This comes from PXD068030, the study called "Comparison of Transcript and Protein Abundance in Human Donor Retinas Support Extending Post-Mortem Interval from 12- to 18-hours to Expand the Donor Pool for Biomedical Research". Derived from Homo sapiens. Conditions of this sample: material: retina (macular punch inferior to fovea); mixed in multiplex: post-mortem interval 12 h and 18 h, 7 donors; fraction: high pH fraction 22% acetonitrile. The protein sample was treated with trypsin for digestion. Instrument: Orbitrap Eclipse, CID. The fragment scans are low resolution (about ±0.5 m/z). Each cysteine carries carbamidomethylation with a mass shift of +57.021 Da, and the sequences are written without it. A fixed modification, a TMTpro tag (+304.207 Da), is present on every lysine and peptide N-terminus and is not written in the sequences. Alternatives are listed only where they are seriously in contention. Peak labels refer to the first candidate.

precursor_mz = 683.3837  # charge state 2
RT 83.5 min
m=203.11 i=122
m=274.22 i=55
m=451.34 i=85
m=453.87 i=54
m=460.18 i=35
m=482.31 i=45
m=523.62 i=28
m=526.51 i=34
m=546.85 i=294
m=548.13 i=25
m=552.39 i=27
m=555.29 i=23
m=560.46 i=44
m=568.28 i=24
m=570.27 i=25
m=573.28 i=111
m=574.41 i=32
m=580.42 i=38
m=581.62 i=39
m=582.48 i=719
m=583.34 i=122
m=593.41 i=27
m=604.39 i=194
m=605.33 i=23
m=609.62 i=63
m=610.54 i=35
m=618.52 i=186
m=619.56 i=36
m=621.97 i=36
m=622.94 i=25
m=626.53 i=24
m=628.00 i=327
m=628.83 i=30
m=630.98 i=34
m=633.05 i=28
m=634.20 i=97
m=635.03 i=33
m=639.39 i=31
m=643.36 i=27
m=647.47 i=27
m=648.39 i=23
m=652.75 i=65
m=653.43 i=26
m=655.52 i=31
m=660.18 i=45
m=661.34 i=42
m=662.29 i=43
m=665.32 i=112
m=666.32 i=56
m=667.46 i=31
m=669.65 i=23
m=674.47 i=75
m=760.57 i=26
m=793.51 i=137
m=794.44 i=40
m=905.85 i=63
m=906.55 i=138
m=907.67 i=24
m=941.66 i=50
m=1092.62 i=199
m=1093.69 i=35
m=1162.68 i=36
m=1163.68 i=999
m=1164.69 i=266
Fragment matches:
mz,ion
1163.68,b8
1164.69,b8 isotope
1092.62,b7
906.55,b5
793.51,b4
203.11,y2
573.28,y6
674.47,p-H2O^2
274.22,y3
794.44,b4 isotope
1093.69,b7 isotope
460.18,y5
574.41,y6 isotope
907.67,b5 isotope
555.29,y6-H2O
Best hit: EFLVLGEAPS, confident
Theoretical neutral mass: 1364.7512 Da; Mass error: +1.2 ppm; Bonds covered: 4 of 9; Protein: NCK-interacting protein with SH3 domain (NCKIPSD, Q9NZQ3); Species: Homo sapiens; Residues the ladder does not order: E1-V4, G6-E7, P9-S10